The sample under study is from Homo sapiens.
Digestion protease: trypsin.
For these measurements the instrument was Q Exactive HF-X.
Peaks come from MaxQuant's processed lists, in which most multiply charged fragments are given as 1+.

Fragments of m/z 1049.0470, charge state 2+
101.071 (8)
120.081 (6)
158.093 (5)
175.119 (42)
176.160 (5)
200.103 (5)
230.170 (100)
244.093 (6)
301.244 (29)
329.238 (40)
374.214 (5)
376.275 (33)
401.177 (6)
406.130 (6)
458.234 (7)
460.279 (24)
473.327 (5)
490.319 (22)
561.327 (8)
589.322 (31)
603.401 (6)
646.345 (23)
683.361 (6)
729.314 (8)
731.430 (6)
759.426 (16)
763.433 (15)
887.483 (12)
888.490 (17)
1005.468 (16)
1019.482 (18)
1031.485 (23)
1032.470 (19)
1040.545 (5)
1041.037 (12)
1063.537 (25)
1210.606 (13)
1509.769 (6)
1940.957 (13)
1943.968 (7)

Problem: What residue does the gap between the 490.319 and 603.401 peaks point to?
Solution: The spacing of 113.082 matches leucine or isoleucine (L/I), whose residue mass is 113.084.

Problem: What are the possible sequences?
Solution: [TMT6plex]-VMEGLQFGNEC[Carbamidomethyl]LNK[TMT6plex] (99%)

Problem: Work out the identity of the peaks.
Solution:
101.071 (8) immonium Q
120.081 (6) immonium F
158.093 (5) unknown
175.119 (42) unknown
176.160 (5) unknown
200.103 (5) unknown
230.170 (100) whole tag
244.093 (6) internal NE
301.244 (29) a1+
329.238 (40) b1+
374.214 (5) unknown
376.275 (33) y1+
401.177 (6) unknown
406.130 (6) unknown
458.234 (7) unknown
460.279 (24) b2+
473.327 (5) unknown
490.319 (22) y2+
561.327 (8) a3+
589.322 (31) b3+
603.401 (6) y3+
646.345 (23) b4+
683.361 (6) unknown
729.314 (8) unknown
731.430 (6) a5+
759.426 (16) b5+
763.433 (15) y4+
887.483 (12) b6+
888.490 (17) unknown
1005.468 (16) unknown
1019.482 (18) unknown
1031.485 (23) unknown
1032.470 (19) unknown
1040.545 (5) unknown
1041.037 (12) unknown
1063.537 (25) y7+
1210.606 (13) y8+
1509.769 (6) unknown
1940.957 (13) unknown
1943.968 (7) unknown

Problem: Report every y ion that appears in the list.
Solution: y1, y2, y3, y4, y7 and y8.

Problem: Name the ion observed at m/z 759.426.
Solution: m/z: 759.426 | Ion: b5+ | Description: the first 5 residues (VMEGL), charge 1+